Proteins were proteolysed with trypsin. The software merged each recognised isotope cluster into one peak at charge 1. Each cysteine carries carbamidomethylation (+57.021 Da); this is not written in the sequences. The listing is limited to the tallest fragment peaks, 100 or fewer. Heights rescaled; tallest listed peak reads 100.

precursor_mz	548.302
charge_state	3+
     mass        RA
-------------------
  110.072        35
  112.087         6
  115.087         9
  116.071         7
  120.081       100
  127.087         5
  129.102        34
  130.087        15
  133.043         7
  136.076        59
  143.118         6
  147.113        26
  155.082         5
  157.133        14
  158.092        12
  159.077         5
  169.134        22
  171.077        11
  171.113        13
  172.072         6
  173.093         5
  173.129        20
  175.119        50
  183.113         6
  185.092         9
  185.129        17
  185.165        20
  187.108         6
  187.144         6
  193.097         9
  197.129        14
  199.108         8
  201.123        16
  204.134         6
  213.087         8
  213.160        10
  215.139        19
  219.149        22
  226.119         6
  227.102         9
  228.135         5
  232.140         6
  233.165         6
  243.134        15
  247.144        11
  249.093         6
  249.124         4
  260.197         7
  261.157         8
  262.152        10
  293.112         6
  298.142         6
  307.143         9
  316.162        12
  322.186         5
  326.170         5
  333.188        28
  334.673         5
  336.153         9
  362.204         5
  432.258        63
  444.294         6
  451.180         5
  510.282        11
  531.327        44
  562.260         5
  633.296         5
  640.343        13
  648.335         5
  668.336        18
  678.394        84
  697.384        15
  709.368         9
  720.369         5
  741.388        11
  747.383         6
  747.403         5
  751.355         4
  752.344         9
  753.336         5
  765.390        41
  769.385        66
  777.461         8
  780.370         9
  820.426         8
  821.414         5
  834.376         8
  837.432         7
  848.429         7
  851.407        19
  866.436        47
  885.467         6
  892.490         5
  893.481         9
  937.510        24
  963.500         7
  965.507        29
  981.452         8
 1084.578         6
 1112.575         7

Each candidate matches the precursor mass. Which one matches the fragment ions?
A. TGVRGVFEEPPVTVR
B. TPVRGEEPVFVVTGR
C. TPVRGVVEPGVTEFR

B: TPVRGEEPVFVVTGR. A count of matched b and y ions gives 2 for A, 13 for B and 5 for C.

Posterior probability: 0.99
Fragment ions: 112.087 [immonium R-NH3], 120.081 [immonium F], 158.092 [y1-NH3], 159.077 [int TG], 169.134 [int PV-CO], 171.113 [a2], 173.129 [int VT-CO], 175.119 [y1], 183.113 [int VT-H2O], 197.129 [int PV], 199.108 [b2], 201.123 [int VT], 219.149 [int VF-CO], 227.102 [int EP], 232.140 [y2], 247.144 [int VF], 316.162 [y3-NH3], 326.170 [int EPV], 333.188 [y3], 432.258 [y4], 531.327 [y5], 640.343 [b6], 668.336 [int PVRGEE], 678.394 [y6], 697.384 [b13-H2O++], 741.388 [a7], 769.385 [b7], 777.461 [y7], 848.429 [b8-H2O], 866.436 [b8], 937.510 [a9], 965.507 [b9], 1084.578 [a10], 1112.575 [b10]